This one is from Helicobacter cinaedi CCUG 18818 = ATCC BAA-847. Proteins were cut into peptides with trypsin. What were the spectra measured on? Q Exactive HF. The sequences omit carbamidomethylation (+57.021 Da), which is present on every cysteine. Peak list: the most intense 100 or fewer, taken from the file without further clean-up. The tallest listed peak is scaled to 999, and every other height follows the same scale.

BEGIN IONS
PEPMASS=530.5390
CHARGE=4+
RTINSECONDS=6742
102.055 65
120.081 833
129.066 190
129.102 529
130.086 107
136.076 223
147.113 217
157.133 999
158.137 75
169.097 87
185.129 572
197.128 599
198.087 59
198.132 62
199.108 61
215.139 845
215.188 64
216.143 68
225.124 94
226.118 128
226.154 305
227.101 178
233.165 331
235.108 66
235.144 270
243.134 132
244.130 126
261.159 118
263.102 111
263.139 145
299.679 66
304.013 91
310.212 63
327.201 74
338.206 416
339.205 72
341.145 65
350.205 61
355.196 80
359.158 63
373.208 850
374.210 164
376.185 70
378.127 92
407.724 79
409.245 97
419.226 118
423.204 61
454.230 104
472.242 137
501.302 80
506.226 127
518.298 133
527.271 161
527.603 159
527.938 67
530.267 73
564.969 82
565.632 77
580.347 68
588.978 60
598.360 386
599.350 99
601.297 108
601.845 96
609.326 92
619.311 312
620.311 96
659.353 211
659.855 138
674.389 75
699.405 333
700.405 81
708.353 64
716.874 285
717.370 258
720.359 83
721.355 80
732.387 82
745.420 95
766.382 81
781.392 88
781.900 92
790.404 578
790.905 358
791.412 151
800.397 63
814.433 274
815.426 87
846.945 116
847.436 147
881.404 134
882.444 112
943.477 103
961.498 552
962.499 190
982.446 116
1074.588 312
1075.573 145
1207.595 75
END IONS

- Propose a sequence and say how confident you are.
    EILALFDDKLFDTPKPEK 99%

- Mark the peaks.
  157.133 int(LA-CO); 373.208 y3; 215.139 a2; 120.081 Imm-F; 790.404 y13 2+; 185.129 int(LA); 961.498 y8; 129.102 y1-H2O; 338.206 b3-H2O; 598.360 y5; 790.905 y13 2+ M+1; 699.405 y6; 233.165 int(LF-CO); 1074.588 y9; 226.154 int(PK); 716.874 y12 2+; 814.433 y7; 717.370 y12 2+ M+1; 147.113 y1; 659.353 y11 2+; 962.499 y8 M+1; 227.101 int(PE); 374.210 y3 M+1; 527.271 y13 3+; 527.603 y13 3+ M+1; 791.412 y13 2+ M+2; 659.855 y11 2+ M+1; 472.242 y8-H2O 2+; 243.134 b2; 506.226 int(FDDK); 244.130 int(DK); 261.159 int(LF); 846.945 y14 2+; 263.102 int(FD); 130.086 y1-NH3; 943.477 y8-H2O; 409.245 b4-H2O; 601.845 y10 2+; 225.124 b2-H2O; 781.900 y13-NH3 2+; 378.127 int(FDD); 781.392 y13-H2O 2+; 564.969 y14 3+; 700.405 y6 M+1; 355.196 y3-H2O; 501.302 y4; 407.724 y7 2+; 158.137 int(LA-CO) M+1; 327.201 int(TPK); 376.185 int(LFD); 580.347 y5-H2O; 216.143 a2 M+1; 527.938 y13 3+ M+2; 235.108 int(FD-CO); 299.679 y5 2+; 102.055 a1; 708.353 y12-NH3 2+; 359.158 int(DDK); 350.205 y6 2+; 199.108 int(TP)

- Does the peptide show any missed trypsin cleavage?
  Count: 1. Location: after K9.

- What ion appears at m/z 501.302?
  m/z 501.302, ion y4, the last 4 residues (KPEK), charge 1+.

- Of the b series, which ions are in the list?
  b2.